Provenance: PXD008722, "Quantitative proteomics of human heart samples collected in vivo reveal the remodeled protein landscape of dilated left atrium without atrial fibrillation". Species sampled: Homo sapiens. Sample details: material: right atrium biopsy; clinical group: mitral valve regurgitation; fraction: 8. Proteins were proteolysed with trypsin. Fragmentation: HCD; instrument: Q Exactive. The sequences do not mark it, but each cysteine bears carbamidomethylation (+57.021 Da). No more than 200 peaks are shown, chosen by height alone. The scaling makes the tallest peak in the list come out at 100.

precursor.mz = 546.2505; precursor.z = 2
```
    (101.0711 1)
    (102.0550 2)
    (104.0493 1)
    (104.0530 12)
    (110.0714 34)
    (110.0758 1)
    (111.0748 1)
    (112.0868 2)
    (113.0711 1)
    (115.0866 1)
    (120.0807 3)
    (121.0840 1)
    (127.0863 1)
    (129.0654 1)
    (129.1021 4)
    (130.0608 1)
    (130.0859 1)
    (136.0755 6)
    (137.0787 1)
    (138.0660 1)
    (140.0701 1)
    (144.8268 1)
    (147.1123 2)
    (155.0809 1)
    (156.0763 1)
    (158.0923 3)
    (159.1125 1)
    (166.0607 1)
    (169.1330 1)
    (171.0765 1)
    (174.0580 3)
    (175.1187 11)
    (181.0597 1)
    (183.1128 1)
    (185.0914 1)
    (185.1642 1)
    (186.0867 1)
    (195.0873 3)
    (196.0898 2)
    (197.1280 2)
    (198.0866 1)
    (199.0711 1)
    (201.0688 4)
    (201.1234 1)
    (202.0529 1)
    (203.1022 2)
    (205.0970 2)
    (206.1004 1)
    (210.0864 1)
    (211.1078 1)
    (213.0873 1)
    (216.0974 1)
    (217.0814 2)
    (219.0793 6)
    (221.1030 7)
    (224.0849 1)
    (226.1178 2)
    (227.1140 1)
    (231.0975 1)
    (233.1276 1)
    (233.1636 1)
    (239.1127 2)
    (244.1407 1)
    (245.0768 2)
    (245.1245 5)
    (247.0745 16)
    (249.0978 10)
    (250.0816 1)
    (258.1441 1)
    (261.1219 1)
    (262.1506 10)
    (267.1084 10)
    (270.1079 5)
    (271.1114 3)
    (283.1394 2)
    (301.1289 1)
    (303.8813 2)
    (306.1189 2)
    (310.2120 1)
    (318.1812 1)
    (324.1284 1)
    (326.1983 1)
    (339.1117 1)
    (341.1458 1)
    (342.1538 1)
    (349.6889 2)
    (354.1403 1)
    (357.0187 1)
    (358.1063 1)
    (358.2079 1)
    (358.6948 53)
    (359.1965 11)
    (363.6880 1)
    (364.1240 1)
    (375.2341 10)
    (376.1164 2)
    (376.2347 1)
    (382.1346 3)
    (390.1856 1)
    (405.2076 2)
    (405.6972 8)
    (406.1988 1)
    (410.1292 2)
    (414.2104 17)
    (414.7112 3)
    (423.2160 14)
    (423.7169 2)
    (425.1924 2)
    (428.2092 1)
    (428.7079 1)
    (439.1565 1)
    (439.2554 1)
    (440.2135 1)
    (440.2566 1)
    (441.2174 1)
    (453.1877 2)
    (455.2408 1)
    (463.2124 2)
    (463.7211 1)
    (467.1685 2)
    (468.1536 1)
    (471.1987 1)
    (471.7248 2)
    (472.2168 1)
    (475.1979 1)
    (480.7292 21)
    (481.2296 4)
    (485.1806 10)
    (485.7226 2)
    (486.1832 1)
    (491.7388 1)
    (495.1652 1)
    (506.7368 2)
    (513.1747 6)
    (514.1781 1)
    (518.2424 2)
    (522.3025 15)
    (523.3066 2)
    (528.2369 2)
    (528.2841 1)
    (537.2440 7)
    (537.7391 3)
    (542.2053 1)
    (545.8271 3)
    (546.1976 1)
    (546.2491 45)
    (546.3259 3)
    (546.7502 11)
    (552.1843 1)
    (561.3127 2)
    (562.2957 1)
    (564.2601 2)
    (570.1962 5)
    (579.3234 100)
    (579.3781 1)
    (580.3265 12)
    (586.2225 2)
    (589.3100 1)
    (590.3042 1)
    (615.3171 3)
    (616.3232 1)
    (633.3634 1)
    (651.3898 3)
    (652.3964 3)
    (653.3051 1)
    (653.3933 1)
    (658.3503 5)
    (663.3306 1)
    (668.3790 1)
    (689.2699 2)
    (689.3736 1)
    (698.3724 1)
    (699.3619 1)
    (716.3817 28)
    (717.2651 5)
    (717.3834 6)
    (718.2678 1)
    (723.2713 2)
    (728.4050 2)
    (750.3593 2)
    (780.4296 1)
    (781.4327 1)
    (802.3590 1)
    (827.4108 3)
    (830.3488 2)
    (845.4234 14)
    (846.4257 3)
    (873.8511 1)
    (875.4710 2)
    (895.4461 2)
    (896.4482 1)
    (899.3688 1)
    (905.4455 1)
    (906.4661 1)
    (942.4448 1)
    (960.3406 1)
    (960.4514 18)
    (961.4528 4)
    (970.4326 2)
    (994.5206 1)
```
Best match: MDEHGFISR (0.99)
PTMs: none
Chemical formula: C46H70N14O15S
Precursor mass error: -0.1 ppm
Cleavages seen: 8 of 8
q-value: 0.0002
Precursor neutral mass: 1090.486 Da
Ion assignments: 579.3234 y5, 358.6948 y6^2, 546.2491 prec^2, 110.0714 imm H, 716.3817 y6, 480.7292 y8^2, 960.4514 y8, 414.2104 y7-H2O^2, 247.0745 b2, 522.3025 y4, 423.2160 y7^2, 845.4234 y7, 580.3265 y5 M+1, 104.0530 imm M, 546.7502 prec^2 M+1, 175.1187 y1, 359.1965 y6^2 M+1, 249.0978 internal-EH-H2O, 267.1084 internal-EH, 485.1806 a4, 375.2341 y3, 262.1506 y2, 537.2440 prec-H2O^2, 219.0793 a2, 513.1747 b4, 717.3834 y6 M+1, 717.2651 b6, 245.1245 y2-NH3, 570.1962 b5, 481.2296 y8^2 M+1, 961.4528 y8 M+1, 382.1346 internal-DEH, 195.0873 internal-HG, 846.4257 y7 M+1, 120.0807 imm F, 537.7391 prec-NH3^2, 414.7112 y7-H2O^2 M+1, 158.0923 y1-NH3, 827.4108 y7-H2O, 245.0768 internal-DE, 239.1127 internal-EH-CO, 689.2699 a6, 205.0970 internal-GF, 830.3488 b7, 523.3066 y4 M+1, 561.3127 y5-H2O, 349.6889 y6-H2O^2, 376.1164 b3, 217.0814 internal-DE-CO, 102.0550 imm E, 306.1189 internal-EHG-H2O, 423.7169 y7^2 M+1, 112.0868 imm R-NH3, 471.7248 y8-H2O^2, 358.2079 y3-NH3, 439.1565 internal-DEHG, 562.2957 y5-NH3, 342.1538 internal-HGF, 324.1284 internal-EHG, 364.1240 internal-DEH-H2O, 201.1234 internal-IS, 942.4448 y8-H2O, 495.1652 b4-H2O, 486.1832 a4 M+1, 358.1063 b3-H2O, 472.2168 y8-NH3^2, 318.1812 internal-GFI, 698.3724 y6-H2O, 542.2053 a5, 718.2678 b6 M+1, 183.1128 internal-IS-H2O, 455.2408 internal-HGFI, 111.0748 imm H M+1, 121.0840 imm F M+1, 899.3688 b8-H2O, 699.3619 y6-NH3, 802.3590 a7, 552.1843 b5-H2O, 376.2347 y3 M+1, 206.1004 internal-GF M+1, 514.1781 b4 M+1, 244.1407 y2-H2O, 471.1987 internal-EHGF